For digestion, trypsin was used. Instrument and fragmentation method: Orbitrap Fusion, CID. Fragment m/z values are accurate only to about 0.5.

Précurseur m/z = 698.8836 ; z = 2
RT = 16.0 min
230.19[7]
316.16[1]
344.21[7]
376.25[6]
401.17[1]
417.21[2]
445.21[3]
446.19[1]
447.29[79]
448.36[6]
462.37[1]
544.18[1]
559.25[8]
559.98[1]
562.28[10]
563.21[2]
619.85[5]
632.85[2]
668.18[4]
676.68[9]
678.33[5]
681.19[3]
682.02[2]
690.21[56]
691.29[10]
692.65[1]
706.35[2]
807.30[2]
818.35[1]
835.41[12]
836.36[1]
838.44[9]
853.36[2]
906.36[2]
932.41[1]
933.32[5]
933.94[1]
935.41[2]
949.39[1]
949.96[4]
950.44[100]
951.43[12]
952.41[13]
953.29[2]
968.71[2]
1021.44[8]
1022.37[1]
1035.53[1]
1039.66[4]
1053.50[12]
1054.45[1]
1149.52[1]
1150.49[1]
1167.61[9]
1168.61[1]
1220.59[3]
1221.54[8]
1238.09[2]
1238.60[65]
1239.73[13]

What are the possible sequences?
1. [TMT6plex]-NTNFEDAK[TMT6plex] (0.99)

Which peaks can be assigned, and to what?
- y1, 376.25
- y2, 447.29
- y3, 562.28
- y5, 838.44
- y6, 952.41
- y7, 1053.50
- b1, 344.21
- b2, 445.21
- b3, 559.25
- b4, 706.35
- b5, 835.41
- b6, 950.44
- b7, 1021.44
- y6-NH3, 935.41
- b6-H2O, 932.41
- b6-NH3, 933.32
- a4, 678.33
- prec-H2O²⁺, 690.21
- y2 13C, 448.36
- y3 13C, 563.21
- b5 13C, 836.36
- b6 13C, 951.43
- y6 13C, 953.29
- b7 13C, 1022.37
- y7 13C, 1054.45

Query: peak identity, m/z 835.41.
Ion: b5. m/z: 835.41. Corresponds to the first 5 residues (NTNFE), charge 1+.

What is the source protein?
Phosphoenolpyruvate-protein phosphotransferase (ptsI, P08839), residues 539 to 546.

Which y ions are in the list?
y1, y2, y3, y5, y6 and y7.